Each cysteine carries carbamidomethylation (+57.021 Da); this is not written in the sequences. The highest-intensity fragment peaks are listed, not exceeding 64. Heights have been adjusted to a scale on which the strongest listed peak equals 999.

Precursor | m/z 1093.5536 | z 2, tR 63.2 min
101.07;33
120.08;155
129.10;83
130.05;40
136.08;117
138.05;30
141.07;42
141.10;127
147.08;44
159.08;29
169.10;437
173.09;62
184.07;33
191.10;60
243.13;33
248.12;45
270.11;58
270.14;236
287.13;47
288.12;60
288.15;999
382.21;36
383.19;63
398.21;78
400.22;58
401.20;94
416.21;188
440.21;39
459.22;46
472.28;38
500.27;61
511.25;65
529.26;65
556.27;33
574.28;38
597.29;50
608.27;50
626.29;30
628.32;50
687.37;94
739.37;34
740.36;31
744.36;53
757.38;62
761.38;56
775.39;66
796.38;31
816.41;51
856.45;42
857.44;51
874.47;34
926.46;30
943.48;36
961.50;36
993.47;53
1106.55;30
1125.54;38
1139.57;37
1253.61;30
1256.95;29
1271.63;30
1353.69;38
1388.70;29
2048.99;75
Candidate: GTELVNFLSYFVELGTQPAT
Conf.: 0.99
Could also be: none close
Modified residues: none
Formula: C101H152N22O32
Bonds covered: 14 of 19
Protein's organism: Homo sapiens
Marked peaks: imm Q at 101.07, imm F at 120.08, imm Y at 136.08, b2-H2O+ at 141.07, internal-PA-CO at 141.10, b2+ at 159.08, internal-PA at 169.10, y2-H2O+ at 173.09, y2+ at 191.10, internal-EL at 243.13, b3-H2O+ at 270.11, y3-H2O+ at 270.14, internal-GTQ at 287.13, b3+ at 288.12, y3+ at 288.15, b4-H2O+ at 383.19, y4-H2O+ at 398.21, internal-LGTQ at 400.22, b4+ at 401.20, y4+ at 416.21, a5+ at 472.28, b5+ at 500.27, y6-H2O+ at 556.27, y6+ at 574.28, b6-NH3+ at 597.29, y7+ at 687.37, b7-NH3+ at 744.36, b7+ at 761.38, y8+ at 816.41, b8-H2O+ at 856.45, b8-NH3+ at 857.44, b8+ at 874.47, b9-H2O+ at 943.48, b9+ at 961.50, b10-H2O+ at 1106.55, b11-H2O+ at 1253.61, b11+ at 1271.63

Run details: The sample was sourced from Homo sapiens. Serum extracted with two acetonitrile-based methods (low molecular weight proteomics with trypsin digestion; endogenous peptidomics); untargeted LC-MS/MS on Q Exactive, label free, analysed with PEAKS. The samples were not digested with a protease. Acquisition was done on Q Exactive.